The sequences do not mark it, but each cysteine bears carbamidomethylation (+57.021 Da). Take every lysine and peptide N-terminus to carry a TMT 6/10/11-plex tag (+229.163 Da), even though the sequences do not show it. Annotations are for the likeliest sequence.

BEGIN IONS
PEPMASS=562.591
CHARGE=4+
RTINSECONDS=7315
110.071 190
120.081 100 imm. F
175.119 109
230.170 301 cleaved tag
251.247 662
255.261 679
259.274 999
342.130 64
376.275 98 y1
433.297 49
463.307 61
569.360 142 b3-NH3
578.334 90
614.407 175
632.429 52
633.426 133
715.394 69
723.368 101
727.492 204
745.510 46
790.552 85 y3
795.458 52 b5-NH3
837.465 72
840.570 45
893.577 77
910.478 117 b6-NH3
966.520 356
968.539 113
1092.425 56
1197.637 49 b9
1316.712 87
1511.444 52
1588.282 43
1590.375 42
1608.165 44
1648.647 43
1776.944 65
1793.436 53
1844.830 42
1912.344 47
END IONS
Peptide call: SLRPEDVGNFIGKK
Conf.: uncertain
Precursor neutral mass: 2246.335 Da

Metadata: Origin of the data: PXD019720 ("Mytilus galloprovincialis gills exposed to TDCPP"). Sample origin: Mytilus galloprovincialis. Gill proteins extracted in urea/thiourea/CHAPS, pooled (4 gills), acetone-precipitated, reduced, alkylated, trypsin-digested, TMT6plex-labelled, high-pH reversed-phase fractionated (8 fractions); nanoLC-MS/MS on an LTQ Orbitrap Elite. Recorded for this sample: run type: fraction series; material: gills; mixed conditions: control, solvent control (acetone) and TDCPP 10 µg/L at 7 and 28 days; extract: high pH reversed-phase peptide fraction; fraction: fraction 7. Digestion: trypsin. The spectra were recorded on LTQ Orbitrap Elite.